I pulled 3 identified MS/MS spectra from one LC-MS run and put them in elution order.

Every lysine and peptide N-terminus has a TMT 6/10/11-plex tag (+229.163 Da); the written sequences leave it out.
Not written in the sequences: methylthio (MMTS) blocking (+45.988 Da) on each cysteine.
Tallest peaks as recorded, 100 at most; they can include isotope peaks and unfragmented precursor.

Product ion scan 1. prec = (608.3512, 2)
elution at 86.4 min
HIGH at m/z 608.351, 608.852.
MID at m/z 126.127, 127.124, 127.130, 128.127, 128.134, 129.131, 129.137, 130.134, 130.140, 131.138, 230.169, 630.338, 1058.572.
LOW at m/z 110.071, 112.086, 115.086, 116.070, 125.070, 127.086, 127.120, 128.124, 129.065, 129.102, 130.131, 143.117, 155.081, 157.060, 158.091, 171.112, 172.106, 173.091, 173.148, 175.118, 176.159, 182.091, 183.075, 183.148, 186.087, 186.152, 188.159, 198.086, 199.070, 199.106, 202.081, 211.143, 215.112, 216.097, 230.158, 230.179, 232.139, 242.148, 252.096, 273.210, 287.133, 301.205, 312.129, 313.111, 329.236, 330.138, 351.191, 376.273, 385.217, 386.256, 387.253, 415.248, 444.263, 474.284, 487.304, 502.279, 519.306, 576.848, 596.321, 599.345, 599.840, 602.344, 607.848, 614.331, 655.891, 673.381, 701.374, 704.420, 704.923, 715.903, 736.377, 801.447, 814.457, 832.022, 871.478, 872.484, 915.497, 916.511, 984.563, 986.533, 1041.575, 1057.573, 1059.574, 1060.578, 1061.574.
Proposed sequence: ANSQALGLGR (99%)
Elemental formula: C48[13C]4H91N16[15N]O16
Monoisotopic mass: 1214.6934 Da
Cleavages seen: 9 of 9
Residues whose order the peaks leave open: none
Peaks accounted for: imm R-NH3 (112.086), reporter ion (126.127), reporter ion (127.120), reporter ion (127.124), reporter ion (127.130), reporter ion (128.124), reporter ion (128.127), reporter ion (128.134), reporter ion (129.131), reporter ion (129.137), reporter ion (130.131), reporter ion (130.134), reporter ion (130.140), reporter ion (131.138), y1-NH3 (158.091), y1 (175.118), y2-NH3 (215.112), cleaved tag (230.169), y2 (232.139), int(ALG) (242.148), a1 (273.210), int(SQA) (287.133), b1 (301.205), int(NSQ-H2O) (312.129), int(NSQ) (330.138), y4-NH3 (385.217), a2 (387.253), b2 (415.248), a3 (474.284), b3 (502.279), p-H2O(2+) (599.345), p-NH3(2+) (599.840), a4 (602.344), p(2+) (608.351), p(2+) iso1 (608.852), b4 (630.338), a5 (673.381), b5 (701.374), y8 (801.447), b6 (814.457), b7 (871.478), b7 iso1 (872.484), y9 (915.497), b8 (984.563), b9 (1041.575)

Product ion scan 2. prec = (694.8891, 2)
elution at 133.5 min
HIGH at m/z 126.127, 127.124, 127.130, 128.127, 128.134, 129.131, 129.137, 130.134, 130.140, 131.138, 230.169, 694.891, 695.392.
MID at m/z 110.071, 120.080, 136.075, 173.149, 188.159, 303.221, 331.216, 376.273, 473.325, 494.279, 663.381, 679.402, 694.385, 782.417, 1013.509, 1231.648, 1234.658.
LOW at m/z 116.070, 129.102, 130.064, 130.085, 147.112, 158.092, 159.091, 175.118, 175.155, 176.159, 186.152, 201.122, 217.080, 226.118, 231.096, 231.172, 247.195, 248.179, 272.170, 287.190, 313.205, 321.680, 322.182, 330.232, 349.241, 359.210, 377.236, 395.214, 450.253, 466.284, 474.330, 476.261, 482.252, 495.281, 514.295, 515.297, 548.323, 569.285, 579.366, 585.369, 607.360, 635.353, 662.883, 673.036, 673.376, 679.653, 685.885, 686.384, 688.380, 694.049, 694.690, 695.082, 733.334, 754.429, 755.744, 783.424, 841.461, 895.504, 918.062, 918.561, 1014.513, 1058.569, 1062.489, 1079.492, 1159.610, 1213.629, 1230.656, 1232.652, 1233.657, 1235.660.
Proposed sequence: TYIFSGDK (99%)
Elemental formula: C59[13C]8H103N11[15N]2O18
Monoisotopic mass: 1387.7753 Da
Cleavages seen: 6 of 7
Residues whose order the peaks leave open: G6-D7
Peaks accounted for: imm F (120.080), reporter ion (126.127), reporter ion (127.124), reporter ion (127.130), reporter ion (128.127), reporter ion (128.134), reporter ion (129.131), reporter ion (129.137), reporter ion (130.134), reporter ion (130.140), reporter ion (131.138), imm Y (136.075), cleaved tag (230.169), cleaved tag iso1 (231.172), a1 (303.221), b1 (331.216), y1 (376.273), a2 (466.284), b2 (494.279), b2 iso1 (495.281), y3 (548.323), a3 (579.366), b3 (607.360), y4 (635.353), p-H2O(2+) (685.885), p-NH3(2+) (686.384), p(2+) (694.891), p(2+) iso1 (695.392), b4 (754.429), y5 (782.417), y5 iso1 (783.424), b5 (841.461), y6 (895.504), b7 (1013.509), b7 iso1 (1014.513), y7 (1058.569)

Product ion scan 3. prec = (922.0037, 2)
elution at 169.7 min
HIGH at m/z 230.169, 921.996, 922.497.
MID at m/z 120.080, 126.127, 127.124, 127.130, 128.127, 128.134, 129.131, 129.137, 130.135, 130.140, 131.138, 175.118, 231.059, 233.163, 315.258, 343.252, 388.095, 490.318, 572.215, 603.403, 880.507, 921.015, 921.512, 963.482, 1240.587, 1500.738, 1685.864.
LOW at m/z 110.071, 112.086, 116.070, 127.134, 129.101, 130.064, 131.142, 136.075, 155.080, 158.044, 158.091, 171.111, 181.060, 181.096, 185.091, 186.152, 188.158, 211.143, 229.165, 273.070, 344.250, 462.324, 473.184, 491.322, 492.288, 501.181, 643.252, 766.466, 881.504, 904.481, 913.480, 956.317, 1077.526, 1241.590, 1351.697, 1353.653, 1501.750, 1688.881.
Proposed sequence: LFIYNPTSGEFLGR (90%)
Elemental formula: C84[13C]4H132N19[15N]O23
Monoisotopic mass: 1841.9879 Da
Cleavages seen: 7 of 13
Residues whose order the peaks leave open: P6-E10, F11-G13
Peaks accounted for: imm R-NH3 (112.086), imm F (120.080), reporter ion (126.127), reporter ion (127.124), reporter ion (127.130), reporter ion (127.134), reporter ion (128.127), reporter ion (128.134), reporter ion (129.131), reporter ion (129.137), reporter ion (130.135), reporter ion (130.140), reporter ion (131.138), reporter ion (131.142), imm Y (136.075), y1-NH3 (158.091), int(LG) (171.111), y1 (175.118), cleaved tag (230.169), a1 (315.258), b1 (343.252), a2 (462.324), b2 (490.318), b2 iso1 (491.322), y4 (492.288), b3 (603.403), b4 (766.466), b5 (880.507), b5 iso1 (881.504), p-NH3(2+) (913.480), p(2+) (921.996), p(2+) iso1 (922.497), y9 (963.482), y10 (1077.526), y11 (1240.587), y11 iso1 (1241.590), b10 (1351.697), y13 (1500.738), y13 iso1 (1501.750)

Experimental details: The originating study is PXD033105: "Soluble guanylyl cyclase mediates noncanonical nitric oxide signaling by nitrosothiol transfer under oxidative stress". Species in the dataset: Mus musculus and Rattus norvegicus. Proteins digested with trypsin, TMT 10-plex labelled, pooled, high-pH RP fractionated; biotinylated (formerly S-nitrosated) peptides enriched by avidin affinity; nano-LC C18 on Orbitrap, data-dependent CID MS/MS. Proteolytic enzyme: trypsin. MS/MS acquired on Q Exactive HF.